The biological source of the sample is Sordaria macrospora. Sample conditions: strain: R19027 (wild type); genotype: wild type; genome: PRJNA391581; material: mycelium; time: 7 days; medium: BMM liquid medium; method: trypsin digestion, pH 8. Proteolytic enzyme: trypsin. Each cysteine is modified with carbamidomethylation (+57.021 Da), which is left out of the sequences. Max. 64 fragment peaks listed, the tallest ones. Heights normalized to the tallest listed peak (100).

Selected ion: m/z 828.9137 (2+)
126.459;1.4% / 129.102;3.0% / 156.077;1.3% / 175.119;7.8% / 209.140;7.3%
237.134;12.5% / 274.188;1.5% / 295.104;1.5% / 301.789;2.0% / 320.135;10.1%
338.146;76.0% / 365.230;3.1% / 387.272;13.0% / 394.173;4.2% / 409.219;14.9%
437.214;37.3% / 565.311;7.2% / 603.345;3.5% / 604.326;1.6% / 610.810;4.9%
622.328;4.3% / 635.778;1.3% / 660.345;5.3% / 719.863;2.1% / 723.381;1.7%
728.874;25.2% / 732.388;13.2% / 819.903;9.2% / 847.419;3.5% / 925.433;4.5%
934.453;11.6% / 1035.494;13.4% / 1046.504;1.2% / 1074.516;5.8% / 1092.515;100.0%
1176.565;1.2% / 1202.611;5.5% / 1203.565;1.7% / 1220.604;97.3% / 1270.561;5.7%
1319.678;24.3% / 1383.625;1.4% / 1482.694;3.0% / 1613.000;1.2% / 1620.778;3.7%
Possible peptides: {"AEHVKGTSDETDIVR": 0.99}
Modifications: none | Formula: C68H113N21O27 | Intensity explained: 96% | Bond coverage: 12 of 14 | Observed mass: 1655.813 Da
Annotation: y1+ 175.119, y2+ 274.188, y3+ 387.272, y5+ 603.345, y6+ 732.388, y7+ 847.419, y8+ 934.453, y9+ 1035.494, y10+ 1092.515, y11+ 1220.604, y11++ 610.810, y12+ 1319.678, y12++ 660.345, y13++ 728.874, b3+ 338.146, b4+ 437.214, b5+ 565.311, b6+ 622.328, b7+ 723.381, b9+ 925.433, b12+ 1270.561, b12++ 635.778, b13+ 1383.625, b14+ 1482.694, y10-H2O+ 1074.516, y11-H2O+ 1202.611, y11-NH3+ 1203.565, y13-H2O++ 719.863, b3-H2O+ 320.135, b6-H2O+ 604.326, a4+ 409.219, precursor-H2O++ 819.903, int HV-CO 209.140, int HV 237.134, int HVK 365.230